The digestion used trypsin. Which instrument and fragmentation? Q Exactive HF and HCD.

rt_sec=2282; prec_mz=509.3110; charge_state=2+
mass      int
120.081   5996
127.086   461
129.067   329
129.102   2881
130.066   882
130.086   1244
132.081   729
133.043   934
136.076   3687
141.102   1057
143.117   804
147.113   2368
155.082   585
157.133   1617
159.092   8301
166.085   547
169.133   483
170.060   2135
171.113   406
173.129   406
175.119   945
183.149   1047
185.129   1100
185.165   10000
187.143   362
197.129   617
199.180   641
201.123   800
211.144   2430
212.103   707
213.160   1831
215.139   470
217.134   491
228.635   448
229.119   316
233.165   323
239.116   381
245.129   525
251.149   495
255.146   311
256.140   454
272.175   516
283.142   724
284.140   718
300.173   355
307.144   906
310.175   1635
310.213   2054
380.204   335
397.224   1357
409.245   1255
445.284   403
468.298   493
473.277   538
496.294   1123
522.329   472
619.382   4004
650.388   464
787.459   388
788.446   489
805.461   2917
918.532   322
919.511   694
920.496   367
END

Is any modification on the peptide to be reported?
No, none to report.

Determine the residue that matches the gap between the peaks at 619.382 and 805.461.
Gap of 186.079 observed, consistent with residue mass 186.079 for tryptophan (W).

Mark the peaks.
185.165 a2; 159.092 imm W; 619.382 y5; 136.076 imm Y; 805.461 y6; 129.102 y1-H2O; 211.144 internal PL; 147.113 y1; 310.213 internal PLV; 213.160 b2; 310.175 y2; 397.224 internal IWP; 409.245 y3; 130.086 y1-NH3; 496.294 b4; 183.149 internal PL-CO; 284.140 internal WP; 473.277 internal PLVY; 272.175 internal IW-CO; 468.298 a4; 522.329 y4; 300.173 internal IW

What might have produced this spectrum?
  VIWPLVYK: high